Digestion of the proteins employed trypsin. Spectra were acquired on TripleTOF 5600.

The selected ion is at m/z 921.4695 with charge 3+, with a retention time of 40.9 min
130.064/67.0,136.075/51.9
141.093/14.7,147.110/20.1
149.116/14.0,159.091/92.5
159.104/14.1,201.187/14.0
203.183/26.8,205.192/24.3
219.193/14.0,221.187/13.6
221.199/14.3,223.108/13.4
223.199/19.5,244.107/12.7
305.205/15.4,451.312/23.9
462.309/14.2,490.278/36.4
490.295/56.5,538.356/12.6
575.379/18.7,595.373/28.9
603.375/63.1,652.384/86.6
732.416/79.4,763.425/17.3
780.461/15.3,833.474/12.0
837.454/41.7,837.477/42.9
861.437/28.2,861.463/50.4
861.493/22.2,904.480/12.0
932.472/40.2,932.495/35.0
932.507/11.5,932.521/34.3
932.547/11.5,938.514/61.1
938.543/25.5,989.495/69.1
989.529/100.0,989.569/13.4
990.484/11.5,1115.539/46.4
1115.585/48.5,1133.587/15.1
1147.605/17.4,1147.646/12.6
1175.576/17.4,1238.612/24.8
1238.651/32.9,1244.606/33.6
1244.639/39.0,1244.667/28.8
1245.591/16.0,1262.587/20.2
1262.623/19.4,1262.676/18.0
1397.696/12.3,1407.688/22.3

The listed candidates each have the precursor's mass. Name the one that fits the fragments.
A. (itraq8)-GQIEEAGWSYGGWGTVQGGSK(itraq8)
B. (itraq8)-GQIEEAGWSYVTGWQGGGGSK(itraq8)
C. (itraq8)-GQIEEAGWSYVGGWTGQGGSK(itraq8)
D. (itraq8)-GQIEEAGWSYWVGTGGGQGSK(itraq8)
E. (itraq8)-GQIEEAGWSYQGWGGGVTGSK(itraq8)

C, namely (itraq8)-GQIEEAGWSYVGGWTGQGGSK(itraq8). b and y ions matched: 12 for A, 12 for B, 15 for C, 12 for D and 10 for E.

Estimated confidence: 99%
Ions assigned:
| m/z | ion |
|---|---|
| 136.075 | Y immonium |
| 159.091 | W immonium |
| 244.107 | internal-GW |
| 451.312 | y1 |
| 490.295 | b2 |
| 538.356 | y2 |
| 575.379 | a3 |
| 595.373 | y3 |
| 603.375 | b3 |
| 652.384 | y4 |
| 732.416 | b4 |
| 763.425 | y5-NH3 |
| 780.461 | y5 |
| 833.474 | a5 |
| 837.477 | y6 |
| 861.463 | b5 |
| 932.495 | b6 |
| 938.514 | y7 |
| 989.529 | b7 |
| 1238.651 | y10 |
| 1244.606 | b9-H2O |
| 1245.591 | b9-NH3 |
| 1262.623 | b9 |
| 1407.688 | b10-H2O |